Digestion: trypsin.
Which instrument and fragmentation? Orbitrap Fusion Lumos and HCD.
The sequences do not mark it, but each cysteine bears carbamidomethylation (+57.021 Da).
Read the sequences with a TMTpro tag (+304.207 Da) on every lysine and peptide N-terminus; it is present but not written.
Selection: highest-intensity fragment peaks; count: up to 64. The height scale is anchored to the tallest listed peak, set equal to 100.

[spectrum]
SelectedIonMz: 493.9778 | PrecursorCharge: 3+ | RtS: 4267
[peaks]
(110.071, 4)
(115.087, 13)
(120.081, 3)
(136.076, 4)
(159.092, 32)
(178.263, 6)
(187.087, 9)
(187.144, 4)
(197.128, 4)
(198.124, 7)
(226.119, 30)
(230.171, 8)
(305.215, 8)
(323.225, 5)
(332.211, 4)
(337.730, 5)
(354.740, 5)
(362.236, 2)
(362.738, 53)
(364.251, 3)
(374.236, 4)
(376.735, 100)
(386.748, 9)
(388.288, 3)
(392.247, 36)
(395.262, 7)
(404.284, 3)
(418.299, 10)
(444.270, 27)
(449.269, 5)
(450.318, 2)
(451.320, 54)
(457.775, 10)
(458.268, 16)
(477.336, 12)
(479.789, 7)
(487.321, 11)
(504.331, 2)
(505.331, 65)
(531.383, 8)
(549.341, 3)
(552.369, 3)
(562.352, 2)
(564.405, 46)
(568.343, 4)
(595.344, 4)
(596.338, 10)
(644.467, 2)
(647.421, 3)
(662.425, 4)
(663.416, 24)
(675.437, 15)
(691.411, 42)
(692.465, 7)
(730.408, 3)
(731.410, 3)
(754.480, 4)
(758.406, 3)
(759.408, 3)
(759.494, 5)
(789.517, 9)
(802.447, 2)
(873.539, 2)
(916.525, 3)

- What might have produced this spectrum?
  SLWPQIK
Match confidence: very strong, 99%

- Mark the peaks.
  159.092 [imm(W)]; 198.124 [internal PQ-CO]; 226.119 [internal PQ]; 305.215 [intact tag]; 364.251 [a1+]; 386.748 [y4-NH3++]; 392.247 [b1+]; 395.262 [y4++]; 451.320 [y1+]; 477.336 [a2+]; 479.789 [y5-NH3++]; 487.321 [b2-H2O+]; 505.331 [b2+]; 564.405 [y2+]; 663.416 [a3+]; 675.437 [y3-NH3+]; 691.411 [b3+]; 692.465 [y3+]; 789.517 [y4+]; 916.525 [b5+]